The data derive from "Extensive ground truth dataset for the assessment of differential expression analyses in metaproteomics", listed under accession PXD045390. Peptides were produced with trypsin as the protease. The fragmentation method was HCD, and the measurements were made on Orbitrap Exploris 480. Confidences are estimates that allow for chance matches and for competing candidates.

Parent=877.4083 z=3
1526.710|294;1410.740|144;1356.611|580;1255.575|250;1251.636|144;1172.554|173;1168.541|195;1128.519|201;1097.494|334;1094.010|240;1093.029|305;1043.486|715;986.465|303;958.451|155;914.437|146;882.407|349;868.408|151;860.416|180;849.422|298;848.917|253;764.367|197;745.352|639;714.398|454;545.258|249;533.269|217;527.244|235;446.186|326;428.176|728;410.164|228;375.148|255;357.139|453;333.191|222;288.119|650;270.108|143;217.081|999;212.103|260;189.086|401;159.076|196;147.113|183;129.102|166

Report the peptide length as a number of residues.
26 residues.

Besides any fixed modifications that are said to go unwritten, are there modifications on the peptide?
No modification to report.

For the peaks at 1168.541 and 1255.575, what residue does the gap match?
The peaks are 87.034 apart, matching serine (S) with residue mass 87.032.

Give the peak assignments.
{"147.113": "y1+ +K", "333.191": "y2+ +W", "533.269": "y4+ +EA", "745.352": "y6+ +PD", "882.407": "y7+ +H", "1097.494": "y9+ +SQ", "1168.541": "y10+ +A", "1255.575": "y11+ +S", "1356.611": "y12+ +T", "1526.710": "y14+ +GI", "848.917": "y16++ +GL", "914.437": "y17++ +M", "986.465": "y19++ +GS", "1043.486": "y20++ +N", "1093.029": "y21++ +V", "1128.519": "y22++ +A", "217.081": "b2+ +SE", "288.119": "b3+ +A", "375.148": "b4+ +S", "446.186": "b5+ +A", "545.258": "b6+ +V", "129.102": "y1-H2O+", "270.108": "b3-H2O+", "357.139": "b4-H2O+", "428.176": "b5-H2O+", "527.244": "b6-H2O+", "189.086": "a2+", "159.076": "internal-AS", "849.422": "y16++ 13C"}

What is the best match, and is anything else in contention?
SEASAVNGSMGLGITSASQHPDEAWK
Posterior probability: 0.99

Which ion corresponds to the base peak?
That peak, m/z 217.081, is b2+: the first 2 residues (SE), charge 1+.

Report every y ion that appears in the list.
y1, y2, y4, y6, y7, y9, y10, y11, y12, y14, y16, y17, y19, y20, y21 and y22.